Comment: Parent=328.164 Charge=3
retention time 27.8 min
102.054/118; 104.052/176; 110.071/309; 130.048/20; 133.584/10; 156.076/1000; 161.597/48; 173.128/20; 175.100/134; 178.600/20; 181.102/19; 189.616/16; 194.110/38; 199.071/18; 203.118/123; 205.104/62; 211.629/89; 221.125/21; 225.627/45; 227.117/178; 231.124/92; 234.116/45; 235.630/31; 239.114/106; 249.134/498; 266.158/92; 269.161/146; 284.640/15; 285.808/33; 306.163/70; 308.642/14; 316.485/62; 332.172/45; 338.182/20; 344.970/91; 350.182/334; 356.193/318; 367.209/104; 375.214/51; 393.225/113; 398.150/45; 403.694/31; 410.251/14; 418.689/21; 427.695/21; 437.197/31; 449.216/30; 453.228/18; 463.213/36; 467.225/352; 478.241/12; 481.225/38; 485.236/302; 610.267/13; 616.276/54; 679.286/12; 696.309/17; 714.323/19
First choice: KHTMESLH
Confidence: 0.99
PTMs: none; Monoisotopic mass: 981.4702 Da; Explained intensity: 74%; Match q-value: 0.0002; Order taken from the database: none
Matched peaks:
  156.076 y1
  269.161 y2
  356.193 y3
  178.600 y3 2+
  485.236 y4
  616.276 y5
  308.642 y5 2+
  427.695 y7 2+
  266.158 b2
  133.584 b2 2+
  367.209 b3
  714.323 b6
  338.182 y3-H2O
  467.225 y4-H2O
  234.116 y4-H2O 2+
  418.689 y7-H2O 2+
  249.134 b2-NH3
  350.182 b3-NH3
  175.100 b3-H2O 2+
  481.225 b4-NH3
  610.267 b5-NH3
  696.309 b6-H2O
  239.114 int HT
  102.054 immonium E
  104.052 immonium M
  110.071 immonium H

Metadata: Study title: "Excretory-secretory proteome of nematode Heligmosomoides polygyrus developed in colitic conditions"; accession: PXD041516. Organism of origin: Heligmosomoides polygyrus bakeri. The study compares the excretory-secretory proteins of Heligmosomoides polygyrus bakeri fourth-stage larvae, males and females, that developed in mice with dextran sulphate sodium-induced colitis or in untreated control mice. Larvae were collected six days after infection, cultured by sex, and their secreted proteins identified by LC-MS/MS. Conditions of this sample: material: excretory-secretory products; time: L4 stage (6 days post infection). Digestion was done with trypsin. Note that the instrument was LTQ Orbitrap Elite.